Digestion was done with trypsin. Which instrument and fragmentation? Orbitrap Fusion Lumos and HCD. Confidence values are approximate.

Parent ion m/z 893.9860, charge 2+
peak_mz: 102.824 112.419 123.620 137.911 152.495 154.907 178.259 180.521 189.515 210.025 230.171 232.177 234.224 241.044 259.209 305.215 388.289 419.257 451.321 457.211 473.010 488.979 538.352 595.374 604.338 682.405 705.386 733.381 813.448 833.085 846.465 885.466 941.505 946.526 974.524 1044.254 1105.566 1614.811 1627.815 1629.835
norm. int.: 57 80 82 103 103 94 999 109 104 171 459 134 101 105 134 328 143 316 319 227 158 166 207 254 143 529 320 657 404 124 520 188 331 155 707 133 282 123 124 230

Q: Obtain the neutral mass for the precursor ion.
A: Evaluating 2 × (m/z − 1.00728) gives 1785.957 Da.

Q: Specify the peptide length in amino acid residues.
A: It has 11 residues.

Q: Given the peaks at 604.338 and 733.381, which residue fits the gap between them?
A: Subtraction gives 129.043, which matches the residue mass of glutamate (E) (129.043).

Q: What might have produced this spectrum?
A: (+304.21)-NGQEIQMSGSK(+304.21)
Confidence: 0.99
Could also be: none in contention

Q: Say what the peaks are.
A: 305.215 [whole tag] | 419.257 [b1] | 451.321 [y1] | 538.352 [y2] | 595.374 [y3] | 604.338 [b3] | 682.405 [y4] | 705.386 [a4] | 733.381 [b4] | 813.448 [y5] | 846.465 [b5] | 885.466 [precursor-NH3^2] | 941.505 [y6] | 946.526 [a6] | 974.524 [b6] | 1105.566 [b7]

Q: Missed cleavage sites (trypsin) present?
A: Count: 0.